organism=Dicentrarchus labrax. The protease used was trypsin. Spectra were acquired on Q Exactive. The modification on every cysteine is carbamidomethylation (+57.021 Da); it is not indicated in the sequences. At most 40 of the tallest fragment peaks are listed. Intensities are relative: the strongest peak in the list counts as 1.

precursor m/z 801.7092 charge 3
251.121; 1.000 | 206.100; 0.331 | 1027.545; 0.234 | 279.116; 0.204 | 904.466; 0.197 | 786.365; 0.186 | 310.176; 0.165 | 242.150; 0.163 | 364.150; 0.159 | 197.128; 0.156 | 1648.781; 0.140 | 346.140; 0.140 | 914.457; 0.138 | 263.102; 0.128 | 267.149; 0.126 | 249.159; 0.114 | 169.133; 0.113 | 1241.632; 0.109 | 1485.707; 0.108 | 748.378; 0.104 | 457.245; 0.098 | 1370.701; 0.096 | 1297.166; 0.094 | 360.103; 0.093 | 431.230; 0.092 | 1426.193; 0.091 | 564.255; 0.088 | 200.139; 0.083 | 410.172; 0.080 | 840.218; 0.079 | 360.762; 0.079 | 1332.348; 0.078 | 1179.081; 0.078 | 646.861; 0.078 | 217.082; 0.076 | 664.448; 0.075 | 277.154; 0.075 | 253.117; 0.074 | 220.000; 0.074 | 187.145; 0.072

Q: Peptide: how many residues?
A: Length: 19 residues.

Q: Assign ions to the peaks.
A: 217.082 = int(DT), 249.159 = int(LY-CO), 251.121 = a2, 263.102 = int(FD), 277.154 = int(LY), 279.116 = b2, 310.176 = y2, 346.140 = int(FDT-H2O), 360.103 = int(DED), 364.150 = int(FDT), 410.172 = int(FFD), 457.245 = y3, 786.365 = y6, 914.457 = y7, 1027.545 = y8, 1241.632 = y10, 1485.707 = y12, 1648.781 = y13

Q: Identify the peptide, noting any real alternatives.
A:
- MFFDTLYDEDVIKEEAFYK (near certain)

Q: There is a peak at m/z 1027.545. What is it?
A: m/z 1027.545 is assigned as y8, that is, the last 8 residues (IKEEAFYK), charge 1+.

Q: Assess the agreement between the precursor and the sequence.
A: +1.2 ppm, based on a calculated m/z of 801.7082.